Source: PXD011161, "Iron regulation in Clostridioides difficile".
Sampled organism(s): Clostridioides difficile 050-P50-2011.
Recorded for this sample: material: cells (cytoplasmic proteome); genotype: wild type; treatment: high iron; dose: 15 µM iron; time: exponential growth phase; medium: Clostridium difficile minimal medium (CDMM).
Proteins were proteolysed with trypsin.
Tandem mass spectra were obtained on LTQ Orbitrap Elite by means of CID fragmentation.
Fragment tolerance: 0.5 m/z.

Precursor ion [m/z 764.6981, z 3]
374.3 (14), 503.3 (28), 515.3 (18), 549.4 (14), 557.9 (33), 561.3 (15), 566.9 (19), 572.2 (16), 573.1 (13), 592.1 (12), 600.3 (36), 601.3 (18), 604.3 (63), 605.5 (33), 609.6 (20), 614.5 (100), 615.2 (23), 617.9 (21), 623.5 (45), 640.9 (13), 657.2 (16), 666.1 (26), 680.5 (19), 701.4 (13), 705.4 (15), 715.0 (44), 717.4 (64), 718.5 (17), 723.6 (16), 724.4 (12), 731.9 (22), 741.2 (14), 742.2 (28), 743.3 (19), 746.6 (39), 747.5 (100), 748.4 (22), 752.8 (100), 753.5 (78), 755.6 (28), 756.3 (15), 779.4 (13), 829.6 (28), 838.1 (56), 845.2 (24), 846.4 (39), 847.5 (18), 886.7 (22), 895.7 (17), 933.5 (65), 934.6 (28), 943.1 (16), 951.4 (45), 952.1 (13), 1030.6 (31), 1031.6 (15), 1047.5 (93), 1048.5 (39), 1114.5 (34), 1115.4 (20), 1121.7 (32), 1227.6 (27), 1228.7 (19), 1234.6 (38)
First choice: ENM(ox)NIRDENINSEITELNK (0.99)
Modifications: oxidation on M3
Mass error: +1.1 ppm
Bonds covered: 10 of 18
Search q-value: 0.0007
Source protein: Chromosome partition protein Smc (smc, A0AB74R098)
Location: 410-428
Residues whose order the peaks leave open: E1-M3, N4-I5, R6-N9, L17-K19
Assigned peaks:
374.3: y3
503.3: y4
604.3: y5
717.4: y6
846.4: y7
933.5: y8
1047.5: y9
838.1: y14++
951.4: y16++
566.9: b9++
623.5: b10++
680.5: b11++
845.2: b14++
895.7: b15++
600.3: b5-H2O
756.3: b6-H2O
557.9: b9-H2O++
614.5: b10-H2O++
715.0: b12-H2O++
779.4: b13-H2O++
601.3: b5-H2O 13C
605.5: y5 13C
718.5: y6 13C
847.5: y7 13C
934.6: y8 13C
1048.5: y9 13C